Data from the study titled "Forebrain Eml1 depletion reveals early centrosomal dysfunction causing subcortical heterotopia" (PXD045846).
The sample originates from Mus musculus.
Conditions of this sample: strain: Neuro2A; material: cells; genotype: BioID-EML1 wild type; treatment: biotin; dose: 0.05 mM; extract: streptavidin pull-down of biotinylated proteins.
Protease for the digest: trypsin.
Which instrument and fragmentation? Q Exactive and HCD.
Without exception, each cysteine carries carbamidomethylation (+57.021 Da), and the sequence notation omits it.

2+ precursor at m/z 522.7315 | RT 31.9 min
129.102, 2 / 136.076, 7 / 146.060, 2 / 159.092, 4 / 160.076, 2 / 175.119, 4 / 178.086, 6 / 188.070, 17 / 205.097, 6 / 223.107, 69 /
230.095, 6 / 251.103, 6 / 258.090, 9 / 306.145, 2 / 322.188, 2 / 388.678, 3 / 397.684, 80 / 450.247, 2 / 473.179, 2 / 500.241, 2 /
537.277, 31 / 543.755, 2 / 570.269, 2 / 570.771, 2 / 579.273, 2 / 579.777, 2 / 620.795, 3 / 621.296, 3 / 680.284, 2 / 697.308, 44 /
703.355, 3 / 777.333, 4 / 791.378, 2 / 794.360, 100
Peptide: SYPCSQFR (very high, 99%)
Precursor mass error: -1.0 ppm
Share of listed intensity explained: 86%
Organism: Mus musculus
Precursor neutral mass: 1043.448 Da
Order not shown by the fragments: S1-Y2
Peak labels:
175.119 y1
322.188 y2
450.247 y3
537.277 y4
697.308 y5
794.360 y6
397.684 y6++
251.103 b2
680.284 y5-NH3
777.333 y6-NH3
388.678 y6-H2O++
223.107 a2
230.095 int PC-CO
258.090 int PC
473.179 int PCSQ
136.076 Y immonium